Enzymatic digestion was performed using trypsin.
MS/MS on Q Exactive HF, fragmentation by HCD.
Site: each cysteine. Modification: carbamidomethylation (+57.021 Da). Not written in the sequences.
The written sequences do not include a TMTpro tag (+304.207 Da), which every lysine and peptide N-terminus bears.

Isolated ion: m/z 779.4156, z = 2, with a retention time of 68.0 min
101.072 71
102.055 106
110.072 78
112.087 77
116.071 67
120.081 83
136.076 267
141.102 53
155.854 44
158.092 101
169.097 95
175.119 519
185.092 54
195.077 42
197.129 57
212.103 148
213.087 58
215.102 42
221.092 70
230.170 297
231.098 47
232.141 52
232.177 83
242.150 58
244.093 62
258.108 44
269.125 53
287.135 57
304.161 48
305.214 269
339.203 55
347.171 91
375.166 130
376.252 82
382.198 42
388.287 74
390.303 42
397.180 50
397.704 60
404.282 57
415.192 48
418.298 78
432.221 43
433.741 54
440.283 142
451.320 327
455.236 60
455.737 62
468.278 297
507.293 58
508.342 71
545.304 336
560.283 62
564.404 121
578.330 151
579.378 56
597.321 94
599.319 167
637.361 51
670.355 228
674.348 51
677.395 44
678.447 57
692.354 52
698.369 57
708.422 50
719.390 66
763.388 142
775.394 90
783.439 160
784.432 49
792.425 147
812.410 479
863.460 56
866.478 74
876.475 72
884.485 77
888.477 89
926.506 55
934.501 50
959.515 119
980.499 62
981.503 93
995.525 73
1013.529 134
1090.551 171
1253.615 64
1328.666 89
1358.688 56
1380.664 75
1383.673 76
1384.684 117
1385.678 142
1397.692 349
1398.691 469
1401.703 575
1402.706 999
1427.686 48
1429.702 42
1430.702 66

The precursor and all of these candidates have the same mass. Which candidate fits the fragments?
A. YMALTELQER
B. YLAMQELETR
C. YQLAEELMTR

Option A: YMALTELQER. The b and y ion matches total 15 for A, 5 for B and 3 for C.

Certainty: confident, 99%
Fragment assignments: 101.07 [immonium Q], 102.06 [immonium E], 112.09 [immonium R-NH3], 136.08 [immonium Y], 158.09 [y1-NH3], 175.12 [y1], 287.14 [y2-NH3], 304.16 [y2], 305.21 [intact tag], 415.19 [y3-NH3], 432.22 [y3], 440.28 [a1], 468.28 [b1], 545.30 [y4], 599.32 [b2], 670.36 [b3], 674.35 [y5], 775.39 [y6], 783.44 [b4], 866.48 [b5-H2O], 884.49 [b5], 888.48 [y7], 959.52 [y8], 995.53 [b6-H2O], 1013.53 [b6], 1090.55 [y9]
Likely interfering peptide: AMAVDAAAEGGPSDLNLK (3+, m/z 780.09): 451.32 [y1], 507.29 [b2], 564.40 [y2], 578.33 [b3], 677.40 [b4], 678.45 [y3], 792.43 [b5], 863.46 [b6], 934.50 [b7]